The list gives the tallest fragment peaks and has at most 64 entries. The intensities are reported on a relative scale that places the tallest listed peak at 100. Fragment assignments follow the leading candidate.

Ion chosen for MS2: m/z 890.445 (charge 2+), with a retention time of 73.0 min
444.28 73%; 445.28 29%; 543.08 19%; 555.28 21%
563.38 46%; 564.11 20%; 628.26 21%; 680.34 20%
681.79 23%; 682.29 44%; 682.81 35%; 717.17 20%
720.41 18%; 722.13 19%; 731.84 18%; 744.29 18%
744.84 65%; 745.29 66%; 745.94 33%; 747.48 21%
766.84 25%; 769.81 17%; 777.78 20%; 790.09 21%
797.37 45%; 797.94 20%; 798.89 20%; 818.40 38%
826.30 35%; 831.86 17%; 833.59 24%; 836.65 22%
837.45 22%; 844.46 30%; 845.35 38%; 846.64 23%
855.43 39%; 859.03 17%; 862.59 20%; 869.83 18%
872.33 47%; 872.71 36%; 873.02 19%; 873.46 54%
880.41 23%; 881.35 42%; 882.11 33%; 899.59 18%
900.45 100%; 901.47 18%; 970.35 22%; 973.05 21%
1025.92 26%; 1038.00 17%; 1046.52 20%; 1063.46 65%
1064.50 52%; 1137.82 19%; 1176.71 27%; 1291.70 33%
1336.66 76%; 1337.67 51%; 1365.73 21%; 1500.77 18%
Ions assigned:
mz,ion
444.28,y(4)
680.34,y(6) +VH
900.45,y(8) +GY
1063.46,y(9) +Y
1176.71,y(10) +L
1291.70,y(11) +D
797.37,y(14)++ +TSN
880.41,b(8)
1336.66,b(12)
766.84,b(14)++ +PV
1046.52,y(9)-NH3
881.35,prec-H2O++
445.28,y(4) isotope
901.47,y(8) isotope
1064.50,y(9) isotope
1337.67,b(12) isotope
Assignment: SVTSNDLYGYVHPVTK 99%
Mods: none
Formula: C80H122N20O26
Explained intensity: 35%
Bond coverage: 8 of 15
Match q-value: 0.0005
From protein: Uncharacterized protein (AB1Y20_001598, A0AB34K876)
Residues the ladder does not order: S1-V2, T3-N5, G9-Y10, V11-H12, P13-V14, T15-K16

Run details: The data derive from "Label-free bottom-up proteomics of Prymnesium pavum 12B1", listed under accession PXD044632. organism=Prymnesium parvum. Conditions of this sample: strain: 12B1; material: lyophilized cell pellet; extract: tryptic peptides (urea/SDS lysate). The peptides come from proteins digested with trypsin. For these measurements the instrument was Orbitrap Fusion and fragmentation was done by CID. Fragment m/z values are accurate only to about 0.5.